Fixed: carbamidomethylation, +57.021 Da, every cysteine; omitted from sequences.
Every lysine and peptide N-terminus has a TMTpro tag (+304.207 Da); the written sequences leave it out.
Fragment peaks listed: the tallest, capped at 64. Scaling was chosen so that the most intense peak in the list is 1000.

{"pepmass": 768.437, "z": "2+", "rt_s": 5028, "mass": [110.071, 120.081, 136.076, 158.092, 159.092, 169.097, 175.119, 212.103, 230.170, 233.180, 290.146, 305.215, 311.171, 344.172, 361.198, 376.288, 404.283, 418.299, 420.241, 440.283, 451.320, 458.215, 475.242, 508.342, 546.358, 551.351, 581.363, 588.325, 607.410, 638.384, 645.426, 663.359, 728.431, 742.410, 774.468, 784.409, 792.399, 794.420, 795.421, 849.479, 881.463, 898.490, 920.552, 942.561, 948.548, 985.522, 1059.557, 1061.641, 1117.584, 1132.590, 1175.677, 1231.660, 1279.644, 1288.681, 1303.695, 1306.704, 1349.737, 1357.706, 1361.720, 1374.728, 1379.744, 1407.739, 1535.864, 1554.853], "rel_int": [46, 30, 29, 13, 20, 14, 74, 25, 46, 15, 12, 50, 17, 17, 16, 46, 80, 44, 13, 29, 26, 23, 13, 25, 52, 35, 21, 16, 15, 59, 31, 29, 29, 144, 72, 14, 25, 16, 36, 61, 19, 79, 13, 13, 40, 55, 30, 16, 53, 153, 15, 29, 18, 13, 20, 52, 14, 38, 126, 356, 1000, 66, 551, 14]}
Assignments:
175.119,y1 +R
361.198,y2 +W
475.242,y3 +N
588.325,y4 +L
898.490,y7 +PNV
985.522,y8 +S
1132.590,y9 +F
404.283,b1 +V
551.351,b2 +F
638.384,b3 +S
849.479,b5 +PN
948.548,b6 +V
1061.641,b7 +L
1175.677,b8 +N
158.092,y1-NH3
344.172,y2-NH3
458.215,y3-NH3
784.409,y6-NH3
881.463,y7-NH3
376.288,a1
920.552,a6
1535.864,precursor
311.171,int PNV
120.081,F immonium
159.092,W immonium
305.215,whole tag
Rank 1: VFSPNVLNWR (confidence 0.99)
Monoisotopic mass: 1534.8581 Da; Share of listed intensity explained: 37%; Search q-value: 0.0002; From protein: C-reactive protein (Crp, P48199); Location: 196-205; Organism: Rattus norvegicus; Neutral mass: 1534.859 Da; Order not shown by the fragments: P4-N5

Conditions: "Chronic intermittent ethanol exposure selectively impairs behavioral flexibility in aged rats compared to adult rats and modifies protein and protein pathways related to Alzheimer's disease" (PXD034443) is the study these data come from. The sample material stems from Rattus norvegicus. Recorded for this sample: material: hippocampus; time: young adult (8 weeks old at start); tmt mix: ethanol gavage and water gavage rats; fraction: 22. The proteins underwent trypsin digestion. Data were collected on Q Exactive HF.